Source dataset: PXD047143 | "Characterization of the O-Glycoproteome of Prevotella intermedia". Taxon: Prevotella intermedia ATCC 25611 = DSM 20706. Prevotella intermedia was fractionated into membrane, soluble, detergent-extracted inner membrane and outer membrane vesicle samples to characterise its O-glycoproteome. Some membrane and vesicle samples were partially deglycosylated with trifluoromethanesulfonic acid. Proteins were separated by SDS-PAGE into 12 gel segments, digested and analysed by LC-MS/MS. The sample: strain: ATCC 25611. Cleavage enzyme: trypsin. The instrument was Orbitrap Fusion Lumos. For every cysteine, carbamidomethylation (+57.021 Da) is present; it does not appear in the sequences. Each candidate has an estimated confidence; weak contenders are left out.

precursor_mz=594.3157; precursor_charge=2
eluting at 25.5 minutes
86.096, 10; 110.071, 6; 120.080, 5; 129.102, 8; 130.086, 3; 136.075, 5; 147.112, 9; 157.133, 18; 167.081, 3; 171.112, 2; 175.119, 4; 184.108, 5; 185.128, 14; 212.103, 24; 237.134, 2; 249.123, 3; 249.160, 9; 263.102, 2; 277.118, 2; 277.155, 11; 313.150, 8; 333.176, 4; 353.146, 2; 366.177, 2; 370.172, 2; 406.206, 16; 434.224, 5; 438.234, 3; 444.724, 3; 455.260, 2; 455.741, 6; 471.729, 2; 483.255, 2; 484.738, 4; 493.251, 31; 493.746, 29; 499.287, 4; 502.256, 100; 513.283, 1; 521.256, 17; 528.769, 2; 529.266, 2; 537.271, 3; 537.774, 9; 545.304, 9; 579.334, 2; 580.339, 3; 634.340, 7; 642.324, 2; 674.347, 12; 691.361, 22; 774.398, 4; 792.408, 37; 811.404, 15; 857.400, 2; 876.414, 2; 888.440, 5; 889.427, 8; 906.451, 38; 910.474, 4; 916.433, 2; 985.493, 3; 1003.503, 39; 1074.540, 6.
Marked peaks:
ion	m/z
y1	147.112
y3	333.176
y4	434.224
y5	521.256
y6	634.340
y7	691.361
y8	792.408
y9	906.451
y10	1003.503
y10++	502.256
y11	1074.540
y11++	537.774
b2	185.128
y1-H2O	129.102
y1-NH3	130.086
y8-H2O	774.398
y9-H2O	888.440
y9-NH3	889.427
y9-H2O++	444.724
y10-H2O	985.493
y10-H2O++	493.251
y10-NH3++	493.746
y11-H2O++	528.769
y11-NH3++	529.266
b6-NH3	537.271
a2	157.133
internal-GL	171.112
internal-PN-CO	184.108
internal-PN	212.103
internal-PNT	313.150
internal-PNTG	370.172
internal-PNTGL	483.255
L/I immonium	86.096
Rank 1: IAPNTGLSTGEK
Probability: 99%
Molecular formula: C50H86N14O19
Calculated mass: 1186.6194 Da
Intensity explained: 77%
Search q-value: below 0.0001
Precursor neutral mass: 1186.617 Da
Order not fixed by the main ion series: G10-E11